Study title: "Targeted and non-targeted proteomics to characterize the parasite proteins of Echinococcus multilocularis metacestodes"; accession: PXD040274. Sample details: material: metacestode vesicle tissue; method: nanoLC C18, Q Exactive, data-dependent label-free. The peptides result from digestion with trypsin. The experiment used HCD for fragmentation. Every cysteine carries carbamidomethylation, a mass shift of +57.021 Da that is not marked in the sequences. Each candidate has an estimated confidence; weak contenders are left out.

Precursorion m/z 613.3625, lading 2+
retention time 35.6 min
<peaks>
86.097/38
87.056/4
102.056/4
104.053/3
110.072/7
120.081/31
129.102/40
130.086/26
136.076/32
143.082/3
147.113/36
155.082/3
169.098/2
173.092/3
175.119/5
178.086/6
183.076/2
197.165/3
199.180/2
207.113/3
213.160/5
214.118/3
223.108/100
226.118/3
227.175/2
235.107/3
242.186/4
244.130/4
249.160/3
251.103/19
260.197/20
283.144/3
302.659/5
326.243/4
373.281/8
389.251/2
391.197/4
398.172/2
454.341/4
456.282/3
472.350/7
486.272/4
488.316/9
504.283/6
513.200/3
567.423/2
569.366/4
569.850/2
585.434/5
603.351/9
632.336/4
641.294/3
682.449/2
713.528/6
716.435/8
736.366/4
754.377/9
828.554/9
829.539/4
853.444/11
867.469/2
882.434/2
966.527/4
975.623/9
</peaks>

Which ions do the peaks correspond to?
147.113 → y1
260.197 → y2
373.281 → y3
472.350 → y4
585.434 → y5
713.528 → y6
828.554 → y7
975.623 → y8
488.316 → y8^2+
569.850 → y9^2+
251.103 → b2
398.172 → b3
513.200 → b4
641.294 → b5
754.377 → b6
853.444 → b7
966.527 → b8
129.102 → y1-H2O
130.086 → y1-NH3
242.186 → y2-H2O
454.341 → y4-H2O
736.366 → b6-H2O
223.108 → a2
199.180 → internal-IL-CO
213.160 → internal-LV
227.175 → internal-IL
244.130 → internal-DK
326.243 → internal-LVI
391.197 → internal-FDK
456.282 → internal-DKLV
504.283 → internal-FDKL
86.097 → imm. L/I
120.081 → imm. F
136.076 → imm. Y

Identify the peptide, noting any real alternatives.
SYFDKLVILK (0.99)